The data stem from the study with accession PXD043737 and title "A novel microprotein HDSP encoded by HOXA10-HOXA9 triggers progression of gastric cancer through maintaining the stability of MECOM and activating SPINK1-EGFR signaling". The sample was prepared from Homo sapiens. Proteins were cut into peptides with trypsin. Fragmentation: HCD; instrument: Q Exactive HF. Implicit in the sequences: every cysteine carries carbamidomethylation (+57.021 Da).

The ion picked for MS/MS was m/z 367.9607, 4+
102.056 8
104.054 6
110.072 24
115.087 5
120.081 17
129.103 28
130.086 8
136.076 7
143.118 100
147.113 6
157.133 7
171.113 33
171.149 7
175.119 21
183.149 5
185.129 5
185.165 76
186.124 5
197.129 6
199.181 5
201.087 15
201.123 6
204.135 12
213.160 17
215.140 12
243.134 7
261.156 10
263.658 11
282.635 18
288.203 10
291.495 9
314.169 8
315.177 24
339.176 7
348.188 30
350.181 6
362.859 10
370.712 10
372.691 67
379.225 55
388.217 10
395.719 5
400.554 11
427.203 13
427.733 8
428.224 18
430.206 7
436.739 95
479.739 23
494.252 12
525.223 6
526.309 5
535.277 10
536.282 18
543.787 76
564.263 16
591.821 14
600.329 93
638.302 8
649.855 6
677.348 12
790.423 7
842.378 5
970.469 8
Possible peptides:
1. AVVIVDDRGRPSGK: 99%
Modifications: none
Elemental formula: C62H109N21O20
Theoretical neutral mass: 1467.8158 Da
Mass error: -1.4 ppm
Explained intensity: 61%
Backbone bonds with an ion: 9 of 13
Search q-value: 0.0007
Protein: Non-POU domain-containing octamer-binding protein (NONO, Q15233)
Residues whose order the peaks leave open: A1-V2, R8-R10, P11-S12
Fragment matches: 129.103 y1-H2O; 130.086 y1-NH3; 143.118 a2; 147.113 y1; 171.113 b2; 185.165 int. VI-CO; 186.124 y2-H2O; 204.135 y2; 213.160 int. VI; 263.658 y5-H2O++; 291.495 y8+++; 362.859 y10+++; 370.712 y7-NH3++; 379.225 y7++; 388.217 y4; 400.554 y11+++; 427.733 y8-H2O++; 428.224 y8-NH3++; 436.739 y8++; 494.252 y9++; 526.309 y5-H2O; 535.277 y10-NH3++; 543.787 y10++; 591.821 y11-NH3++; 600.329 y11++; 970.469 y9-NH3